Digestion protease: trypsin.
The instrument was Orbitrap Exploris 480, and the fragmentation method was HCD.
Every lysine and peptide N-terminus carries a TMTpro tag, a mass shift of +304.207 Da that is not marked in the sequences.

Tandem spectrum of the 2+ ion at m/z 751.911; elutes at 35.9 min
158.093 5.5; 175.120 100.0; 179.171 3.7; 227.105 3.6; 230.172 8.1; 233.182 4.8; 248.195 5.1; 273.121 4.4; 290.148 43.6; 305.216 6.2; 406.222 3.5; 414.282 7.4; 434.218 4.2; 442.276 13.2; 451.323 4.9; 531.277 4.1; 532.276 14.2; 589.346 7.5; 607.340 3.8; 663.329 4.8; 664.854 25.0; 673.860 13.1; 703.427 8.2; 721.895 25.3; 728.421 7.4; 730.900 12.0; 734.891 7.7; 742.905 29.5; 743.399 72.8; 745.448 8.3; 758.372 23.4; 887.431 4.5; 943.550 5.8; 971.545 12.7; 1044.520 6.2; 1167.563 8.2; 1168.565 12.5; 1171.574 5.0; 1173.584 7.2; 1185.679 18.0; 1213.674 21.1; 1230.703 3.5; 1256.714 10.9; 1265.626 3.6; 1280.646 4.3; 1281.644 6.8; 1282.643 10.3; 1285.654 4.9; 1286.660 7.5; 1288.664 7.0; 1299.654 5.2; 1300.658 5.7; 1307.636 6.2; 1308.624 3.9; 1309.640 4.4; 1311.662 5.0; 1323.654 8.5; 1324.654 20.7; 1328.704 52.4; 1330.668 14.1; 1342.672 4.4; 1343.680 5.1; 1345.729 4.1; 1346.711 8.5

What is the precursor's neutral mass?
1501.807 Da [(m/z − 1.00728) × 2].

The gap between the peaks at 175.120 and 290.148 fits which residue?
Subtraction gives 115.028, which matches the residue mass of aspartate (D) (115.027).

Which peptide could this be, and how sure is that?
HFRPELEDR
Certainty: near certain, 99%
Runners-up: nothing close

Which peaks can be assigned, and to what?
158.09: y1-NH3 | 175.12: y1 | 227.11: int PE | 273.12: y2-NH3 | 290.15: y2 | 305.22: whole tag | 414.28: a1 | 442.28: b1 | 531.28: y8++ | 532.28: y4 | 589.35: b2 | 607.34: b7++ | 664.85: b8++ | 728.42: b3-NH3 | 742.91: prec-H2O++ | 743.40: prec-NH3++ | 745.45: b3 | 758.37: y6 | 943.55: a5 | 971.55: b5 | 1044.52: y8-NH3 | 1185.68: a7 | 1213.67: b7 | 1328.70: b8

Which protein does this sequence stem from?
NADH dehydrogenase [ubiquinone] flavoprotein 1, mitochondrial (Ndufv1, Q91YT0), residues 441 to 449.

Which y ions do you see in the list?
y1, y2, y4, y6 and y8.

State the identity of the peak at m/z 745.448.
m/z 745.448 corresponds to b3, i.e. the first 3 residues (HFR), charge 1+.